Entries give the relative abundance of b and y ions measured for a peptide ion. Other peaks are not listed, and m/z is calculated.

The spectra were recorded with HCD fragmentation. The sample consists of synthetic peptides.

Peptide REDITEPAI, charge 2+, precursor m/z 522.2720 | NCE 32
    m/z=744.352, I=100 b6
    m/z=300.192, I=31 y3
    m/z=912.442, I=23 b8
    m/z=132.102, I=13 y1
    m/z=615.310, I=9 b5
    m/z=401.178, I=8 b3
    m/z=514.262, I=7 b4
    m/z=203.139, I=5 y2
    m/z=286.151, I=1 b2
    m/z=841.405, I=1 b7
    m/z=308.158, I=1 b5^2+
    m/z=372.680, I=1 b6^2+
    m/z=421.206, I=1 b7^2+
    m/z=429.234, I=1 y4

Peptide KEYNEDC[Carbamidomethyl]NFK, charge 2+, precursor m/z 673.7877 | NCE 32
    m/z=1089.431, I=100 y8
    m/z=1218.473, I=65 y9
    m/z=568.255, I=51 y4
    m/z=926.367, I=46 y7
    m/z=683.282, I=35 y5
    m/z=812.324, I=31 y6
    m/z=147.113, I=29 y1
    m/z=294.181, I=28 y2
    m/z=779.321, I=24 b6
    m/z=1053.394, I=23 b8
    m/z=1200.463, I=23 b9
    m/z=408.224, I=18 y3
    m/z=258.145, I=18 b2
    m/z=421.208, I=17 b3
    m/z=939.351, I=13 b7
    m/z=664.294, I=8 b5
    m/z=535.251, I=4 b4
    m/z=390.164, I=3 b6^2+
    m/z=600.735, I=3 b9^2+
    m/z=545.219, I=1 y8^2+

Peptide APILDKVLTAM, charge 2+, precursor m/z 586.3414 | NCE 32
    m/z=169.097, I=100 b2
    m/z=890.502, I=92 y8
    m/z=150.058, I=89 y1
    m/z=221.095, I=60 y2
    m/z=777.417, I=53 y7
    m/z=282.181, I=49 b3
    m/z=550.823, I=35 y10^2+
    m/z=1003.586, I=30 y9
    m/z=737.456, I=27 b7
    m/z=850.540, I=26 b8
    m/z=951.587, I=24 b9
    m/z=476.297, I=21 b9^2+
    m/z=395.265, I=20 b4

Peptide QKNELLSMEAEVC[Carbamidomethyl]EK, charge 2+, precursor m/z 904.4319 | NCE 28
    m/z=1082.449, I=100 y9
    m/z=1195.533, I=60 y10
    m/z=436.186, I=50 y3
    m/z=864.377, I=31 y7
    m/z=995.417, I=31 y8
    m/z=535.254, I=26 y4
    m/z=1308.617, I=22 y11
    m/z=1551.703, I=21 y13
    m/z=735.334, I=19 y6
    m/z=1437.660, I=17 y12
    m/z=840.403, I=15 y14^2+
    m/z=664.297, I=14 y5
    m/z=726.414, I=8 b6
    m/z=276.155, I=7 y2
    m/z=257.161, I=7 b2
    m/z=1372.678, I=7 b12
    m/z=613.330, I=6 b5
    m/z=147.113, I=5 y1
    m/z=371.204, I=5 b3

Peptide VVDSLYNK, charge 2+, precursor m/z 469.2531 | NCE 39
    m/z=261.156, I=100 y2
    m/z=424.219, I=61 y3
    m/z=147.113, I=41 y1
    m/z=739.362, I=33 y6
    m/z=199.144, I=31 b2
    m/z=624.335, I=21 y5
    m/z=537.303, I=11 y4
    m/z=838.430, I=10 y7
    m/z=314.171, I=6 b3
    m/z=401.203, I=2 b4

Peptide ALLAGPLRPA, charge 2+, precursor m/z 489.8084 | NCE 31
    m/z=681.404, I=100 y7
    m/z=610.367, I=98 y6
    m/z=185.128, I=52 b2
    m/z=794.488, I=45 y8
    m/z=553.346, I=32 y5
    m/z=298.213, I=26 b3
    m/z=277.176, I=7 y5^2+
    m/z=187.108, I=6 y2
    m/z=305.687, I=5 y6^2+
    m/z=343.209, I=3 y3
    m/z=456.293, I=3 y4
    m/z=792.509, I=3 b8
    m/z=369.250, I=2 b4
    m/z=341.206, I=1 y7^2+
    m/z=397.748, I=1 y8^2+

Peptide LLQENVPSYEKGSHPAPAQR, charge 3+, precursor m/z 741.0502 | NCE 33
    m/z=762.881, I=100 y14^2+
    m/z=639.357, I=42 y6
    m/z=920.470, I=15 y9
    m/z=471.267, I=12 y4
    m/z=933.958, I=11 y17^2+
    m/z=869.437, I=11 y16^2+
    m/z=812.416, I=9 y15^2+
    m/z=227.175, I=8 b2
    m/z=776.416, I=7 y7
    m/z=355.234, I=7 b3
    m/z=714.355, I=7 y13^2+
    m/z=1048.565, I=6 y10
    m/z=997.988, I=6 y18^2+
    m/z=670.839, I=4 y12^2+
    m/z=1524.755, I=4 y14
    m/z=524.786, I=4 y10^2+
    m/z=863.448, I=4 y8
    m/z=175.119, I=4 y1
    m/z=697.388, I=4 b6
    m/z=484.277, I=3 b4
    m/z=542.305, I=3 y5
    m/z=598.320, I=3 b5
    m/z=1177.607, I=2 y11
    m/z=589.307, I=2 y11^2+
    m/z=320.182, I=2 y6^2+
    m/z=460.738, I=2 y9^2+
    m/z=1340.671, I=1 y12
    m/z=388.712, I=1 y7^2+
    m/z=1427.703, I=1 y13
    m/z=303.178, I=1 y2
    m/z=236.137, I=1 y4^2+
    m/z=374.215, I=1 y3

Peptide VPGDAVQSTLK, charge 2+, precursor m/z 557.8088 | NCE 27
    m/z=508.275, I=100 y10^2+
    m/z=918.489, I=12 y9
    m/z=1015.542, I=5 y10
    m/z=197.128, I=5 b2
    m/z=147.113, I=5 y1
    m/z=675.404, I=3 y6
    m/z=576.335, I=3 y5
    m/z=746.441, I=2 y7
    m/z=861.468, I=2 y8
    m/z=440.214, I=2 b5
    m/z=369.177, I=2 b4
    m/z=448.277, I=1 y4
    m/z=260.197, I=1 y2
    m/z=254.150, I=1 b3

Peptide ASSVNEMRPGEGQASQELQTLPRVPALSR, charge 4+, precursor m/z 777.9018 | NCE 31
    m/z=922.143, I=100 y25^3+
    m/z=841.115, I=38 y23^3+
    m/z=847.981, I=31 y15^2+
    m/z=984.177, I=26 y27^3+
    m/z=883.500, I=25 y16^2+
    m/z=884.129, I=20 y24^3+
    m/z=740.436, I=19 y13^2+
    m/z=675.914, I=18 y12^2+
    m/z=955.166, I=16 y26^3+
    m/z=804.465, I=14 y14^2+
    m/z=797.435, I=14 y22^3+
    m/z=1117.598, I=10 y21^2+
    m/z=159.076, I=9 b2
    m/z=745.401, I=9 y21^3+
    m/z=976.040, I=8 y18^2+
    m/z=978.829, I=7 b28^3+
    m/z=619.372, I=7 y11^2+
    m/z=175.119, I=7 y1
    m/z=875.404, I=5 b8
    m/z=1013.188, I=5 y28^3+
    m/z=246.108, I=5 b3
    m/z=555.343, I=5 y10^2+
    m/z=949.819, I=4 b27^3+
    m/z=448.277, I=4 y8^2+
    m/z=543.325, I=3 y5
    m/z=504.819, I=2 y9^2+
    m/z=1000.461, I=2 b19^2+
    m/z=707.823, I=2 b14^2+
    m/z=947.529, I=2 y17^2+
    m/z=345.177, I=2 b4
    m/z=1158.521, I=2 b11
    m/z=1069.072, I=1 y20^2+
    m/z=642.393, I=1 y6
    m/z=1414.638, I=1 b14
    m/z=815.368, I=1 b16^2+
    m/z=972.457, I=1 b9
    m/z=888.445, I=1 b25^3+
    m/z=459.220, I=1 b5
    m/z=588.262, I=1 b6
    m/z=751.339, I=1 b15^2+
    m/z=1215.542, I=1 b12
    m/z=672.304, I=1 b13^2+

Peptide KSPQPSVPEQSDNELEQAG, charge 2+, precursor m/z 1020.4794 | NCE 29
    m/z=724.399, I=100 b7
    m/z=441.246, I=26 b4
    m/z=762.352, I=25 b14^2+
    m/z=275.135, I=14 y3
    m/z=1316.560, I=13 y12
    m/z=982.963, I=8 b18^2+
    m/z=818.894, I=8 b15^2+
    m/z=883.416, I=7 b16^2+
    m/z=1078.553, I=7 b10
    m/z=950.494, I=6 b9
    m/z=625.330, I=6 b6
    m/z=216.134, I=6 b2
    m/z=147.076, I=5 y2
    m/z=947.445, I=5 b17^2+
    m/z=404.178, I=4 y4
    m/z=1280.612, I=4 b12
    m/z=697.831, I=3 b13^2+
    m/z=1165.585, I=3 b11
    m/z=517.262, I=2 y5
    m/z=538.298, I=2 b5
    m/z=760.347, I=1 y7
    m/z=1394.655, I=1 b13
    m/z=646.304, I=1 y6
    m/z=640.810, I=1 b12^2+
    m/z=962.406, I=1 y9
    m/z=1523.697, I=1 b14
    m/z=821.452, I=1 b8
    m/z=313.187, I=1 b3

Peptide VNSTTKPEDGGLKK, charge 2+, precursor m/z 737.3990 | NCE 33
    m/z=843.457, I=100 y8
    m/z=728.394, I=37 b7
    m/z=502.335, I=32 y5
    m/z=630.843, I=32 y12^2+
    m/z=687.865, I=28 y13^2+
    m/z=214.119, I=27 b2
    m/z=631.341, I=24 b6
    m/z=1072.600, I=23 y10
    m/z=1260.679, I=19 y12
    m/z=971.552, I=19 y9
    m/z=275.208, I=17 y2
    m/z=147.113, I=16 y1
    m/z=1199.590, I=15 b12
    m/z=972.463, I=11 b9
    m/z=301.151, I=11 b3
    m/z=1173.647, I=10 y11
    m/z=587.327, I=9 y11^2+
    m/z=617.362, I=8 y6
    m/z=1327.685, I=6 b13
    m/z=486.280, I=6 y9^2+
    m/z=503.246, I=5 b5
    m/z=664.346, I=3 b13^2+

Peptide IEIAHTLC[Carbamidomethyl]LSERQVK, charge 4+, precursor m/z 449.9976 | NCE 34
    m/z=147.113, I=100 y1
    m/z=617.335, I=69 y10^2+
    m/z=746.416, I=48 y6
    m/z=243.134, I=44 b2
    m/z=457.578, I=43 y11^3+
    m/z=685.864, I=32 y11^2+
    m/z=721.383, I=29 y12^2+
    m/z=566.811, I=25 y9^2+
    m/z=859.500, I=24 y7
    m/z=712.372, I=24 b12^2+
    m/z=510.269, I=22 y8^2+
    m/z=481.258, I=20 y12^3+
    m/z=1019.530, I=19 y8
    m/z=246.181, I=13 y2
    m/z=1233.662, I=11 y10
    m/z=1132.614, I=11 y9
    m/z=659.383, I=10 y5
    m/z=427.255, I=8 b4

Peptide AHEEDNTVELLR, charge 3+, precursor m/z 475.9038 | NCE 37
    m/z=530.330, I=100 y4
    m/z=175.119, I=57 y1
    m/z=209.103, I=36 b2
    m/z=401.287, I=35 y3
    m/z=288.203, I=22 y2
    m/z=338.146, I=20 b3
    m/z=629.398, I=17 y5
    m/z=582.215, I=17 b5
    m/z=696.258, I=14 b6
    m/z=467.188, I=11 b4
    m/z=797.306, I=7 b7
    m/z=730.446, I=3 y6

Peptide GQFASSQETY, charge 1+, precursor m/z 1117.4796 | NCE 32
    m/z=333.156, I=100 b3
    m/z=186.087, I=97 b2
    m/z=404.193, I=35 b4
    m/z=283.129, I=23 y2
    m/z=182.081, I=22 y1
    m/z=491.225, I=21 b5
    m/z=578.257, I=14 b6
    m/z=835.358, I=12 b8
    m/z=706.315, I=11 b7
    m/z=540.230, I=9 y4
    m/z=412.171, I=7 y3
    m/z=936.406, I=6 b9
    m/z=627.262, I=5 y5
    m/z=785.331, I=3 y7
    m/z=714.294, I=2 y6
    m/z=932.400, I=2 y8